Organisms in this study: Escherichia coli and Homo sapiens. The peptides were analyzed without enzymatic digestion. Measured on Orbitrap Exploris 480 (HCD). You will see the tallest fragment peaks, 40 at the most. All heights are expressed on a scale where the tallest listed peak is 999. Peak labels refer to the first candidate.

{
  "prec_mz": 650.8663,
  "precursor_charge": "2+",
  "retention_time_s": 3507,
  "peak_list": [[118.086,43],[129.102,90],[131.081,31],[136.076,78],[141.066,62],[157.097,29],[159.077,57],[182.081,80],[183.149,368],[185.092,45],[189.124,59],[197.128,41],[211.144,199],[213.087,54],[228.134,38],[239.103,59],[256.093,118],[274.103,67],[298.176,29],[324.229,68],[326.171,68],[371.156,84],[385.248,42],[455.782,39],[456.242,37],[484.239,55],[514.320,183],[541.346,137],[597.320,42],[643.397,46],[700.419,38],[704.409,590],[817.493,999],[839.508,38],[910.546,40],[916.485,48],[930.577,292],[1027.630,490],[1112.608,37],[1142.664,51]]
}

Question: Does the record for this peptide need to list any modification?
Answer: No, there is none to report.

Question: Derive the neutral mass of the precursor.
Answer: First m/z − 1.00728, then × 2: 1299.718 Da.

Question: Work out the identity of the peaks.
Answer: y7 (817.493), y6 (704.409), y9 (1027.630), internal PI-CO (183.149), y8 (930.577), internal PI (211.144), y9(2+) (514.320), y5 (541.346), b3-H2O (256.093), b4 (371.156), immonium Y (136.076), internal DPI (326.171), internal PIL (324.229), b3 (274.103), b2-H2O (141.066), y2 (189.124), b2 (159.077), b5 (484.239), internal DP (213.087), y10 (1142.664), b8 (916.485), internal PILYR (643.397), internal DP-CO (185.092), y1 (118.086), y4 (385.248), b6 (597.320), internal PV (197.128), a5 (456.242), b10 (1112.608), a2 (131.081)

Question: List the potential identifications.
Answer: ASDPILYRPVAV
Chance of being right: 99%

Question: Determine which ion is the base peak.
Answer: The peak at m/z 817.493 comes from y7, that is, the last 7 residues (LYRPVAV), charge 1+.

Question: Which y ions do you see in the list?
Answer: y1, y2, y4, y5, y6, y7, y8, y9 and y10.

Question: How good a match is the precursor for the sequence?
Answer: A theoretical m/z of 650.8666 puts the error at -0.5 ppm.

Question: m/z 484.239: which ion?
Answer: Ion b5 is the peak at m/z 484.239: the first 5 residues (ASDPI), charge 1+.